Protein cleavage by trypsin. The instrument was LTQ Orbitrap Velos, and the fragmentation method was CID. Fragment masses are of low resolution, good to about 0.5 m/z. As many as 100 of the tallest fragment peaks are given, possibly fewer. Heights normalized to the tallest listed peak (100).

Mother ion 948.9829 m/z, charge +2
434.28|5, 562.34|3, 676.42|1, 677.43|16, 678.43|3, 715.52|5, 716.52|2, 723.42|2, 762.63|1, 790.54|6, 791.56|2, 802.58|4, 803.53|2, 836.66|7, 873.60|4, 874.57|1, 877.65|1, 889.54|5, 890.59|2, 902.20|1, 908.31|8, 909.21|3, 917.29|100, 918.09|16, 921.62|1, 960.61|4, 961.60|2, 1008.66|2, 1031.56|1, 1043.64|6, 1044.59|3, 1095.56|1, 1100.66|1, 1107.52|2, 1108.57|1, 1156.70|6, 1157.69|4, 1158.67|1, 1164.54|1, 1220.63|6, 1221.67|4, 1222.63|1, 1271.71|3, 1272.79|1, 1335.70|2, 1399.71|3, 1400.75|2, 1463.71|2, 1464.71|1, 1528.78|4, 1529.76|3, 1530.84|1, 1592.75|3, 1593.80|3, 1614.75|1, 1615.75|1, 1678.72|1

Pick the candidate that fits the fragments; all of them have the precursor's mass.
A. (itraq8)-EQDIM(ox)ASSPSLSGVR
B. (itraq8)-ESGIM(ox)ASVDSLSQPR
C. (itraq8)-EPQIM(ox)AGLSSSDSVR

A, (itraq8)-EQDIM(ox)ASSPSLSGVR. Series b and y, matched ions: 14 for A, 5 for B and 2 for C.

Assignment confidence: 0.99
Fragment ions:
b3	677.43
y12	1220.63
b4	790.54
y9	889.54
y7	715.52
b1	434.28
y8	802.58
y10	960.61
y12 M+1	1221.67
b3 M+1	678.43
b2	562.34
y11	1107.52
y10 M+1	961.60
y14	1463.71
y9 M+1	890.59
y7 M+1	716.52
y8 M+1	803.53
b4 M+1	791.56
y11 M+1	1108.57
y14 M+1	1464.71